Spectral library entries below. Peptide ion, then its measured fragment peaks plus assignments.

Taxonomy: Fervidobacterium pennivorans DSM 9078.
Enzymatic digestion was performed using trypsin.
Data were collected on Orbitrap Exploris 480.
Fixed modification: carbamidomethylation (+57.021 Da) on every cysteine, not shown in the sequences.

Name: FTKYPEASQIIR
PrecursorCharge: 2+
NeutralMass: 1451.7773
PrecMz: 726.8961
mz: [120.081, 129.102, 169.133, 175.119, 197.128, 221.128, 226.561, 230.150, 231.172, 247.144, 249.123, 276.170, 283.140, 296.197, 301.150, 377.221, 398.204, 400.217, 403.201, 424.294, 427.291, 435.242, 457.258, 497.272, 512.286, 522.271, 540.281, 555.387, 568.350, 578.327, 596.339, 603.321, 621.321, 687.413, 709.435, 714.389, 816.457, 913.508, 1076.572, 1204.661]
intensity: [10, 100, 5, 7, 14, 6, 6, 8, 6, 4, 4, 4, 7, 13, 3, 5, 3, 5, 3, 3, 30, 3, 5, 14, 4, 9, 18, 5, 5, 4, 26, 4, 11, 7, 3, 6, 5, 97, 26, 5]
annotation: ["immonium F", null, null, "y1", null, "a2", null, "int(TK)", null, null, "b2", null, null, null, null, "b3", null, "y7-NH3^2", null, null, null, null, "y8^2", null, "a4", "b4-H2O", "b4", null, null, null, null, null, null, "y6", null, null, "y7", "y8", "y9", "y10"]
How sure: almost certain

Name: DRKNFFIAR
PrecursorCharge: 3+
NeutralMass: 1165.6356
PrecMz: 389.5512
mz: [120.080, 129.102, 130.065, 130.086, 136.075, 147.112, 158.092, 175.087, 175.118, 200.070, 217.096, 226.560, 229.129, 233.165, 234.123, 245.091, 246.155, 249.126, 259.091, 260.196, 287.101, 308.663, 317.176, 320.158, 322.660, 333.198, 357.107, 359.239, 371.228, 373.173, 382.196, 486.151, 500.270, 506.307, 514.271, 518.280, 633.344, 653.370, 661.338, 665.348]
intensity: [100, 45, 5, 17, 11, 38, 8, 12, 32, 7, 8, 6, 9, 7, 23, 7, 29, 13, 5, 20, 8, 11, 34, 7, 5, 7, 8, 57, 26, 34, 18, 6, 16, 34, 10, 21, 10, 11, 7, 9]
annotation: ["immonium F", null, null, null, null, null, "y1-NH3", null, "y1", null, null, null, "y2-NH3", null, null, null, "y2", "b4-NH3^2", null, null, null, null, null, null, "b5-NH3^2", null, null, "y3", null, null, null, null, null, "y4", "b4", null, "a5", "y5", "b5", null]
How sure: almost certain